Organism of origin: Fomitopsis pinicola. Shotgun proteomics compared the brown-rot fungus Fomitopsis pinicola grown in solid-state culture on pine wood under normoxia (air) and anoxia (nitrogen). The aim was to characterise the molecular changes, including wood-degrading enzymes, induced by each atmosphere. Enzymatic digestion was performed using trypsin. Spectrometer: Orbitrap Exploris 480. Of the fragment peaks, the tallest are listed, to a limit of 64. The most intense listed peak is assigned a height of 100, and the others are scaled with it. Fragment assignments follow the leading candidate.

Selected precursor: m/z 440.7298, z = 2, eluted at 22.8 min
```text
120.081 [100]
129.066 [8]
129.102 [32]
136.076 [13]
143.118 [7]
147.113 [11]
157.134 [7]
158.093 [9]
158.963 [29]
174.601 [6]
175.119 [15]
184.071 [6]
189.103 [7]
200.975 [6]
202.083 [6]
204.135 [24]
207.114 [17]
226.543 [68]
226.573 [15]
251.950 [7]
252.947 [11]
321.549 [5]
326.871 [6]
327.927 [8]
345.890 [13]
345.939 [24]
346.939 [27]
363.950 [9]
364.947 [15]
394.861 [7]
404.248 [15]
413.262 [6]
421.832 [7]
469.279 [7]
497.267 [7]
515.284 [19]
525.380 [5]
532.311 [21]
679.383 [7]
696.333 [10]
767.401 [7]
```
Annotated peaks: 147.113 (y1 +K); 204.135 (y2 +G); 404.248 (y4 +SL); 532.311 (y5 +Q); 679.383 (y6 +F); 202.083 (b3 +GGS); 129.102 (y1-H2O); 515.284 (y5-NH3); 184.071 (b3-H2O); 120.081 (F immonium)
Shortlist: {"GGSFQSLGK": 0.99}
Elemental formula: C38H61N11O13; Theoretical neutral mass: 879.4450 Da; Precursor error: +0.0 ppm; Intensity explained: 38%; Backbone bonds with an ion: 5 of 8; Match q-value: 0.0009; Observed mass: 879.445 Da; Residues whose order the peaks leave open: G1-S3, S6-L7